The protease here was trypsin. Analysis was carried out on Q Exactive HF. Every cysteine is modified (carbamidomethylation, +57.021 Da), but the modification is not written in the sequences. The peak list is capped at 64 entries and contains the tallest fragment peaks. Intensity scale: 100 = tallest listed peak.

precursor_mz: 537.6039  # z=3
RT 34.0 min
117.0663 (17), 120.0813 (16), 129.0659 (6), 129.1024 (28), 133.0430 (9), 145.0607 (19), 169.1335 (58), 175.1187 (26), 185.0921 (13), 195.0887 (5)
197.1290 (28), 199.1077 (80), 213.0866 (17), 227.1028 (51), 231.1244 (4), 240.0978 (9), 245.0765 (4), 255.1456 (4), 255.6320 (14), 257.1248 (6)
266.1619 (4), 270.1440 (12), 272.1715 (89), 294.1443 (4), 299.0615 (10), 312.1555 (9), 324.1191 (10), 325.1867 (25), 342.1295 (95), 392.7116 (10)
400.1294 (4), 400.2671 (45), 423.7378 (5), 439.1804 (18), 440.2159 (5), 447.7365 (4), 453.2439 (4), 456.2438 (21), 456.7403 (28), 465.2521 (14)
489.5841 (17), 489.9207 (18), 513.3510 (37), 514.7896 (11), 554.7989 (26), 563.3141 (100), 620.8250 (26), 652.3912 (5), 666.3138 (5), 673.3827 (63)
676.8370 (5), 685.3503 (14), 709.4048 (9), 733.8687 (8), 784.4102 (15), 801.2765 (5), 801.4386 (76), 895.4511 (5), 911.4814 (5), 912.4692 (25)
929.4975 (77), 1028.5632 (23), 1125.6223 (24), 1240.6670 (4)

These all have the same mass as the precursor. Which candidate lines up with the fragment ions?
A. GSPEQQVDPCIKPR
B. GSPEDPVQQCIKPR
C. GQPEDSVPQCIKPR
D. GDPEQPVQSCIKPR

B, which is GSPEDPVQQCIKPR. Matched b and y ion counts: 10 for A, 16 for B, 6 for C and 5 for D.

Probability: 99%
Annotation:
- 563.3141: y9++
- 342.1295: internal PED
- 272.1715: y2
- 199.1077: internal PE-CO
- 929.4975: y7
- 801.4386: y6
- 673.3827: y5
- 169.1335: internal PV-CO
- 227.1028: internal PE
- 400.2671: y3
- 513.3510: y4
- 197.1290: internal PV
- 456.7403: y7-NH3++
- 554.7989: y9-NH3++
- 620.8250: y10++
- 175.1187: y1
- 325.1867: internal PVQ
- 912.4692: y7-NH3
- 1125.6223: y9
- 1028.5632: y8
- 145.0607: b2
- 439.1804: internal PEDP
- 489.9207: y12+++ M+1
- 117.0663: a2
- 489.5841: y12+++
- 213.0866: internal DP
- 784.4102: y6-NH3
- 685.3503: y11++
- 465.2521: y7++
- 185.0921: internal SP
- 514.7896: y8++
- 324.1191: internal PED-H2O
- 392.7116: y6-NH3++
- 312.1555: internal DPV
- 133.0430: C(cam) immonium
- 733.8687: y12++
- 257.1248: internal QQ
- 666.3138: internal PEDPVQ
- 676.8370: y11-NH3++
- 440.2159: internal DPVQ
- 453.2439: internal PVQQ
- 245.0765: internal ED
- 255.1456: y2-NH3